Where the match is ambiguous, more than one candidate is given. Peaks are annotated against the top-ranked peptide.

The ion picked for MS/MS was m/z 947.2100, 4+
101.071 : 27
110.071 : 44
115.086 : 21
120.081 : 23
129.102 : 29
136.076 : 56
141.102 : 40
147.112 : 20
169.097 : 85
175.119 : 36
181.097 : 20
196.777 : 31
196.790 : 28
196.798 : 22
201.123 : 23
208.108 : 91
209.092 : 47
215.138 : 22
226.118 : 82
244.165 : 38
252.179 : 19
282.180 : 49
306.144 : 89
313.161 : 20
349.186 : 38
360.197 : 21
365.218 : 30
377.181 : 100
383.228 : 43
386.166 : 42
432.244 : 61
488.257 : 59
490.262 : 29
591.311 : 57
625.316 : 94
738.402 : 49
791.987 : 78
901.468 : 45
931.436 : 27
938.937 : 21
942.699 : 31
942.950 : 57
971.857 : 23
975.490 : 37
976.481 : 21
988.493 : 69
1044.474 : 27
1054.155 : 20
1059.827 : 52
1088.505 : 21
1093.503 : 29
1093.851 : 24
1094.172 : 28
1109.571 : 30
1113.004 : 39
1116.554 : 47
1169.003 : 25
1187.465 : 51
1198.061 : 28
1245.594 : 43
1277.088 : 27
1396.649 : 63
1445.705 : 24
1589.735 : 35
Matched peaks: 175.12 is y1, 360.20 is y3, 488.26 is y4, 625.32 is y5, 313.16 is y5++, 738.40 is y6, 901.47 is y7, 988.49 is y8, 1116.55 is y9, 1245.59 is y10, 1445.71 is y12, 1044.47 is y18++, 1113.00 is y19++, 1198.06 is y21++, 1277.09 is y23++, 1396.65 is y26++, 931.44 is y26+++, 1059.83 is y30+++, 1093.50 is y31+++, 226.12 is b2, 208.11 is b2-H2O, 209.09 is b2-NH3, 306.14 is b3-NH3, 377.18 is b4-NH3, 490.26 is b5-NH3, 591.31 is b6-NH3, 975.49 is b10-H2O, 976.48 is b10-NH3, 101.07 is a1, 942.70 is precursor-NH3++++, 141.10 is int. PA-CO, 169.10 is int. PA, 201.12 is int. SL, 215.14 is int. LT, 282.18 is int. PAL, 383.23 is int. PALT, 386.17 is int. PSSN, 110.07 is Imm-H, 136.08 is Imm-Y, 942.95 is precursor-NH3++++ isotope
What it could be:
1. QPPALTPSSNPAASAGLHSSMSSYSLEQSYLHQNAR as its M+1 isotope	85%
Mods: none
Formula: C161H250N48O56S
Calculated monoisotopic mass: 3783.7911 Da
Matched intensity: 72%
From protein: Forkhead box protein F2 (FOXF2, Q12947)
Organism: Homo sapiens
Order taken from the database: Q1-P2, P3-L5, P7-N10, P11-A13, S14-A15, G16-L17, S19-Y24, S25-L26, N34-A35

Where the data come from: The sample analysed here came from Homo sapiens. Recorded for this sample: strain: HEK293; material: cells; extract: total proteome; method: SILAC labelling; fraction: 08. The peptides result from digestion with trypsin. Dissociation method: HCD.